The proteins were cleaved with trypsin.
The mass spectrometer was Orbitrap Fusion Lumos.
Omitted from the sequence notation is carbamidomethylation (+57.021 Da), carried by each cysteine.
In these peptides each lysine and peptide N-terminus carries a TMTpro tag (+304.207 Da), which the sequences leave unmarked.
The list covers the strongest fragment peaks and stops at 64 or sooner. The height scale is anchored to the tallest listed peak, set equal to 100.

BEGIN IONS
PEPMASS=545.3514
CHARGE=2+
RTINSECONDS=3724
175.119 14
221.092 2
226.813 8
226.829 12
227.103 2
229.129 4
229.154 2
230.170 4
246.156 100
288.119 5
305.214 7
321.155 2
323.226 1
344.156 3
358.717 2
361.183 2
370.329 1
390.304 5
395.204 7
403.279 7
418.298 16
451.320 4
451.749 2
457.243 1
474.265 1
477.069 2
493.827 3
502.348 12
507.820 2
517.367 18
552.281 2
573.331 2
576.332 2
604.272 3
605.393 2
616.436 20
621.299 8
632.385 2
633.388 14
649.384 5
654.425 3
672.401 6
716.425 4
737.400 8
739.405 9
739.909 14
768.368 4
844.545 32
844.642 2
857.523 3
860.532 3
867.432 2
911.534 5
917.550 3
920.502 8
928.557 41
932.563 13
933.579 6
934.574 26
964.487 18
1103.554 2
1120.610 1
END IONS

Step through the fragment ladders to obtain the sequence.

The precursor m/z of 545.3514 at charge 2+ translates to a neutral mass of 1088.688 Da.

Reading from the C-terminal end, the y series starts at water plus a proton (19.018):
y1 175.119: +156.101 = R
y2 246.156: +71.037 = A
y3 361.183: +115.027 = D
y4 474.265: +113.082 = L/I
y5 573.331: +99.066 = V
y6 672.401: +99.070 = V
Delta (MH+ - last y): 417.29 = L/I with the terminal +304.21

b-ion series, N-terminus onward, starting at 1.007 (a proton):
b1 418.298: +417.291 = L/I with the terminal +304.21
b2 517.367: +99.069 = V
b3 616.436: +99.069 = V
b5 844.545: +228.109 = a gap, perhaps D + L/I, or E + V, or M + P
MH+ minus water minus the last b ion: 227.14 = a gap, perhaps A + R, or L/I + N, or Q + V

Match: IVVIDAR, calculated mass 1088.688 Da. Note that the steps do not separate L from I.

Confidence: 99%
Peak labels: y1 at 175.119, y2-NH3 at 229.129, y2 at 246.156, whole tag at 305.214, y3-NH3 at 344.156, y3 at 361.183, a1 at 390.304, b1 at 418.298, y4-NH3 at 457.243, y4 at 474.265, b2 at 517.367, y5 at 573.331, b3 at 616.436, y6 at 672.401, b5 at 844.545